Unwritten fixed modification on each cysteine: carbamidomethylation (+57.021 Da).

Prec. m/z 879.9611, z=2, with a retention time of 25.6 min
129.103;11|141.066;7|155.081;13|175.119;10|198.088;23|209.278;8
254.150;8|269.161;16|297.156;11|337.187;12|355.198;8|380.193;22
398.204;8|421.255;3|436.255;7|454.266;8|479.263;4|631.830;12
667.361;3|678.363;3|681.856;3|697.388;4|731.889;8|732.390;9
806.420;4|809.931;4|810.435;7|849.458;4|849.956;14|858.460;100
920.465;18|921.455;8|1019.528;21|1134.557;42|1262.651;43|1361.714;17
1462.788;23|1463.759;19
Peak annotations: 1262.651 y10; 1134.557 y9; 198.088 b2; 380.193 b4-18; 1019.528 y8; 920.465 y7; 1361.714 y11; 269.161 a3; 631.830 y10^2; 297.156 b3; 175.119 y1; 732.390 y12^2 13C; 731.889 y12^2; 398.204 b4; 810.435 y14^2 13C; 141.066 b1; 479.263 b5-18; 809.931 y14^2; 806.420 y6; 678.363 y5; 421.255 y3
Rank 1: [+43.0058]-PGVTVKDVNQQEFVR (prob. 85%); another sequence or form (prob. 15%)
Chemical formula: C76H123N23O25
Error: +0.9 ppm
Bonds covered: 12 of 14
Protein's organism: Homo sapiens
Stretches of unproven order: Q11-E12, F13-V14

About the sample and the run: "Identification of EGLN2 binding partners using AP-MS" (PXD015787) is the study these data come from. The biological material was derived from Homo sapiens. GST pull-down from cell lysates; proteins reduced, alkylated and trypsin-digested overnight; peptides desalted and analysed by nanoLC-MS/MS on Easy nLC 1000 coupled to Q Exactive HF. Sample conditions: material: cell lysate GST pull-down; extract: GST affinity purification, tryptic peptides. Protein digestion was performed with trypsin. Fragmented by HCD.